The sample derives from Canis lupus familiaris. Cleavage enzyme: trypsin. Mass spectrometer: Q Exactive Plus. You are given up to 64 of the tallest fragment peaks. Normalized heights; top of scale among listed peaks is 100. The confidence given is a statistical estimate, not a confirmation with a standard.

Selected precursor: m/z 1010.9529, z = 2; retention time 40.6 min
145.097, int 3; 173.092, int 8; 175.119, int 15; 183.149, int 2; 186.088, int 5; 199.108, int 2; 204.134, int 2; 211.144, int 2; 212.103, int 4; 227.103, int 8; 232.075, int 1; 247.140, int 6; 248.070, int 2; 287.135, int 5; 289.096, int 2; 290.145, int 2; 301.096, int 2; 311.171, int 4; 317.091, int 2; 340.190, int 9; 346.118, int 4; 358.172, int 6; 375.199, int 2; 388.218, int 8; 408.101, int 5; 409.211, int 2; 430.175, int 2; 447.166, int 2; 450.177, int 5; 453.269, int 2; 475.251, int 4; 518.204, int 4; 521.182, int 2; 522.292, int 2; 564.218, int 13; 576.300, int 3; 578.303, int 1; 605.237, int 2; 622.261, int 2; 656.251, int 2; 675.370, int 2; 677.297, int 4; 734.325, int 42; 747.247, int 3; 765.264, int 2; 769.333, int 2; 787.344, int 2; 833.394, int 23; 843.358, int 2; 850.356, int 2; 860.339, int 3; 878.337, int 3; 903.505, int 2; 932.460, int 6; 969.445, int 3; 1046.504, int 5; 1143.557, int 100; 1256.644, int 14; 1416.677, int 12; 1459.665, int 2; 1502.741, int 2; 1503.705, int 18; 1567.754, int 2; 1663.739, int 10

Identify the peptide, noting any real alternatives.
ATGQC[+57.0215]SC[+57.0215]LPNVVGLNC[+57.0215]DR
Match probability: 0.99
Close rivals: none close

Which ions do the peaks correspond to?
a2 = 145.097, b2 = 173.092, y1 = 175.119, int(GQ) = 186.088, b3-H2O = 212.103, int(C[+57.0215]S) = 248.070, int(TGQ) = 287.135, int(QC[+57.0215]) = 289.096, y2 = 290.145, int(PNV) = 311.171, int(GQC[+57.0215]) = 346.118, b4 = 358.172, int(C[+57.0215]SC[+57.0215]) = 408.101, int(TGQC[+57.0215]) = 447.166, y3 = 450.177, b5 = 518.204, int(C[+57.0215]SC[+57.0215]L) = 521.182, y4 = 564.218, b6 = 605.237, y5 = 677.297, y6 = 734.325, b7-H2O = 747.247, b7 = 765.264, y7 = 833.394, b8-H2O = 860.339, y8 = 932.460, y9 = 1046.504, y10 = 1143.557, y11 = 1256.644, y12 = 1416.677, y13 = 1503.705, y14 = 1663.739
Probable co-eluting peptide: IPEISIQDM[+15.9949]TAQVTSPSGK, 2+, precursor 1009.51. Ions: y2 = 204.134, b2 = 211.144, y4 = 388.218, b4 = 453.269, y5 = 475.251, y6 = 576.300, y7 = 675.370